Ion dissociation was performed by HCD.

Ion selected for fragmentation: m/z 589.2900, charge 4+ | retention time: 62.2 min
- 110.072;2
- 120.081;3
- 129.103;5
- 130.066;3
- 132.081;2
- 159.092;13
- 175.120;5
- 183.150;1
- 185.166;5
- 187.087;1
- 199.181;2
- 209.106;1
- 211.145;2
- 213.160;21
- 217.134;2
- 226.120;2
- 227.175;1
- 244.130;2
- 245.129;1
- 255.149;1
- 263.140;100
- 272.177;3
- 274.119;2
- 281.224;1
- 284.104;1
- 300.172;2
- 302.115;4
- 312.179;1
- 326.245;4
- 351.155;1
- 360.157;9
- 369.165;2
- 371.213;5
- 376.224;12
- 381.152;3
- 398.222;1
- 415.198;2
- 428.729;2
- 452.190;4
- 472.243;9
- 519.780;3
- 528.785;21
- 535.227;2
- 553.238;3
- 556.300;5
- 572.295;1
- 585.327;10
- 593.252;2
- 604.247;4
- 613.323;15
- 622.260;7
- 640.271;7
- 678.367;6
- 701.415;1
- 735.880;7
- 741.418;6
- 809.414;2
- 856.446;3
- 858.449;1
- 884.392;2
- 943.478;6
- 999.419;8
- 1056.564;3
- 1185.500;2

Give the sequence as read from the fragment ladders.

Precursor neutral mass is 2353.131 Da (m/z 589.2900, charge state 4+).

Here is the y series, read from the C-terminus and starting from water plus a proton (19.018):
y1 175.120: +156.102 = R
y2 312.179: +137.059 = H
y4 556.300: +244.121 = maybe F + P, or L/I + M; order not shown
y5 613.323: +57.023 = G
y6 741.418: +128.095 = K
y7 856.446: +115.028 = D
y8 943.478: +87.032 = S
y9 1056.564: +113.086 = L/I
Final y -> MH+: 1297.57 = a stretch that the mass alone does not identify

The b-ion series, read from the N-terminus, with a start of 1.007 (one proton):
b? 381.152: +380.145 = a stretch that the mass alone does not identify
b? 452.190: +71.038 = A
b? 553.238: +101.048 = T
b? 640.271: +87.033 = S
b? 884.392: +244.121 = maybe F + P, or L/I + M; order not shown
b? 999.419: +115.027 = D
b? 1185.500: +186.081 = W

Joining the ladders at b 1185.500 and y 1056.564: 113.08 = L/I

So far the sequence reads [380.145 Da]ATS[244.121 Da]DWLLSDKG[244.121 Da]HR, with masses in place of the unread parts. Read L as L or I.

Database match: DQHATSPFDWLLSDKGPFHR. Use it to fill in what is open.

380.145 Da is DQH, whose residues add up to 380.144.
244.121 Da is PF, whose residues add up to 244.121.
244.121 Da is PF, whose residues add up to 244.121.
The whole peptide comes to 2353.124 Da, against 2353.131 measured.

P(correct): 99%
Matched peaks: 110.07 (H immonium), 120.08 (F immonium), 159.09 (W immonium), 175.12 (y1), 199.18 (int(LL-CO)), 209.11 (int(HA)), 217.13 (int(PF-CO)), 227.18 (int(LL)), 244.13 (int(DK)), 245.13 (int(PF)), 272.18 (int(WL-CO)), 274.12 (int(DW-CO)), 300.17 (int(WL)), 302.12 (int(DW)), 312.18 (y2), 360.16 (b7-H2O(2+)), 369.17 (b7(2+)), 371.21 (y6(2+)), 381.15 (b3), 415.20 (int(DWL)), 428.73 (y7(2+)), 452.19 (b4), 472.24 (y8(2+)), 519.78 (y9-H2O(2+)), 528.79 (y9(2+)), 535.23 (b5-H2O), 553.24 (b5), 556.30 (y4), 572.30 (y14(3+)), 585.33 (y10(2+)), 593.25 (b10(2+)), 613.32 (y5), 622.26 (b6-H2O), 640.27 (b6), 678.37 (y11(2+)), 735.88 (y12(2+)), 741.42 (y6), 809.41 (y13(2+)), 856.45 (y7), 884.39 (b8), 943.48 (y8), 999.42 (b9), 1056.56 (y9), 1185.50 (b10)